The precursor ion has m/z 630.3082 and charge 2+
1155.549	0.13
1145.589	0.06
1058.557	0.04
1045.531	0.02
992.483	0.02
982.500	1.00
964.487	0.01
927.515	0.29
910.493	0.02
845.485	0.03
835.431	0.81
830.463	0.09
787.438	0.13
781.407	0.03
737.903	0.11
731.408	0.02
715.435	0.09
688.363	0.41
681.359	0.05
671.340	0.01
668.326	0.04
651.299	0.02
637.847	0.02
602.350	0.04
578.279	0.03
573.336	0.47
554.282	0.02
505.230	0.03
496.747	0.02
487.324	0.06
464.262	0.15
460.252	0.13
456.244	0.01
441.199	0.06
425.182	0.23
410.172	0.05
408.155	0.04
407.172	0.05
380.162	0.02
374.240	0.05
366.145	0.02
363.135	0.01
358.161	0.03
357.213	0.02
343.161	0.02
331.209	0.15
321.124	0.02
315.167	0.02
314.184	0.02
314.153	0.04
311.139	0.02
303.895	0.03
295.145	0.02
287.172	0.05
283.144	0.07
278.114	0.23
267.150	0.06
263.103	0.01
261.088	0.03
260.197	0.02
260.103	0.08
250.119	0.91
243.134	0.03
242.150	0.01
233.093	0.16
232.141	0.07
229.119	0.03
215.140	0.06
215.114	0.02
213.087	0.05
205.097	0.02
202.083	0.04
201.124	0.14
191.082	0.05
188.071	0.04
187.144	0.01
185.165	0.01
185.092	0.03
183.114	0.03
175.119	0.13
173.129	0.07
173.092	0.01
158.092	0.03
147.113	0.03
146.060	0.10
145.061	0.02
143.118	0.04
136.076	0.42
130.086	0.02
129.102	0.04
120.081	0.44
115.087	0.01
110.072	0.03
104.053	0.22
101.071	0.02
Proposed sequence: NYFFDIEVGR
ID confidence: firm
Molecular formula: C59H82N14O17 | Monoisotopic mass: 1258.5982 Da | Precursor mass error: +2.9 ppm | Cleavages seen: 8 of 9 | Protein: Cystatin-SA (CST2, P09228) | Protein positions: 82-91 | Organism: Homo sapiens | Neutral mass: 1258.602 Da
Interpreted peaks: imm(F) = 120.081 | imm(Y) = 136.076 | y1-17 = 158.092 | y1 = 175.119 | DI-28 internal = 201.124 | y2-17 = 215.114 | IE-28 internal = 215.140 | DI internal = 229.119 | y2 = 232.141 | IE internal = 243.134 | a2 = 250.119 | b2-18 = 260.103 | b2-17 = 261.088 | FD internal = 263.103 | FF-28 internal = 267.150 | b2 = 278.114 | YF-28 internal = 283.144 | y5^2+ = 287.172 | FF internal = 295.145 | YF internal = 311.139 | y3-17 = 314.184 | y3 = 331.209 | DIE internal = 358.161 | b3-18 = 407.172 | b3-17 = 408.155 | FFD internal = 410.172 | b3 = 425.182 | y4 = 460.252 | FDIE internal = 505.230 | y5 = 573.336 | y6-17 = 671.340 | y6 = 688.363 | y7 = 835.431 | y8-18 = 964.487 | y8 = 982.500

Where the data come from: Source organism: Homo sapiens. Recorded for this sample: material: stimulated saliva; extract: LysC and trypsin digest; method: nano-LC C18 reversed phase, Q Exactive HF, top12 DDA HCD. For these spectra the fragmentation method was HCD.